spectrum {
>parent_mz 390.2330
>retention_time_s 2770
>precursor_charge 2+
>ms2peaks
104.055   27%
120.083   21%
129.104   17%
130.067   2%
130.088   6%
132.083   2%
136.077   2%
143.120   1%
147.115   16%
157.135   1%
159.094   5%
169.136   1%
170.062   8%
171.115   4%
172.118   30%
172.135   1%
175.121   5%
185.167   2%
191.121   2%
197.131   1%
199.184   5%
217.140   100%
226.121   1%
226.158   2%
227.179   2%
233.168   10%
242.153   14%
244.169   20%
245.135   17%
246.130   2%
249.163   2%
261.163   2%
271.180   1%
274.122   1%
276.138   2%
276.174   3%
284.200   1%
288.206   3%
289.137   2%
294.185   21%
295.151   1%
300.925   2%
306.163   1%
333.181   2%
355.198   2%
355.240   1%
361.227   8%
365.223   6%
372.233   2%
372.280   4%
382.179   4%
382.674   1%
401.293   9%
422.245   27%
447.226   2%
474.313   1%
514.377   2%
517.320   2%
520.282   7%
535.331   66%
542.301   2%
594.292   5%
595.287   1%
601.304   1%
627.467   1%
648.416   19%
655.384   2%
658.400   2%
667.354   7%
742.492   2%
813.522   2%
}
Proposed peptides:
1) MIIGAFK	high
Mass error: +13.2 ppm; Intensity explained: 67%; Bonds covered: 6 of 6; Observed mass: 778.451 Da; Specificity: one end was not made by the enzyme
Explained peaks: 147.115 [y1], 294.185 [y2], 365.223 [y3], 422.245 [y4], 535.331 [y5], 648.416 [y6], 245.135 [b2], 129.104 [y1-H2O], 130.088 [y1-NH3], 276.174 [y2-H2O], 217.140 [a2], 143.120 [IG-CO internal], 171.115 [IG internal], 199.184 [II-CO internal], 227.179 [II internal], 242.153 [IGA internal], 276.138 [GAF internal], 284.200 [IIG internal], 355.240 [IIGA internal], 104.055 [Imm-M], 120.083 [Imm-F]

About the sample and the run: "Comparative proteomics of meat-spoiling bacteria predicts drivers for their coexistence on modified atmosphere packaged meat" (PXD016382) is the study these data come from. Sample conditions: material: bacterial cells; medium: meat simulation medium; time: exponential growth phase. Proteins were digested with trypsin. For these measurements the instrument was Q Exactive HF-X and fragmentation was done by HCD.